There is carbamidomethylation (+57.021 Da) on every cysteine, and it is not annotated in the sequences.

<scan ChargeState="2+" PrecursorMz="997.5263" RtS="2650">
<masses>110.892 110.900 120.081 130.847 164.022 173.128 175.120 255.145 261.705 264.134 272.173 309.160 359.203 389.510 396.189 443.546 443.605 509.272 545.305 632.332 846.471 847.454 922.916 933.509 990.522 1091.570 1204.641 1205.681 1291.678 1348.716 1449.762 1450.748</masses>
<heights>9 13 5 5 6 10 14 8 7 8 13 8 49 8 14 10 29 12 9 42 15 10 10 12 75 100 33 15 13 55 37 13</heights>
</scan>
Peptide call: SLSGSLTGSLTGSTLSSVSPR 99%
Share of listed intensity explained: 73%; Taxon: Homo sapiens; Observed mass: 1993.038 Da; Residues the ladder does not order: S1-T7, T14-L15, S17-V18
Ion assignments: 175.120 is y1 | 272.173 is y2 | 359.203 is y3 | 545.305 is y5 | 632.332 is y6 | 846.471 is y8 | 933.509 is y9 | 990.522 is y10 | 1091.570 is y11 | 1204.641 is y12 | 1291.678 is y13 | 1348.716 is y14 | 1449.762 is b16 | 255.145 is y2-NH3 | 173.128 is a2

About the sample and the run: The sample was taken from Homo sapiens. Fragmentation | HCD.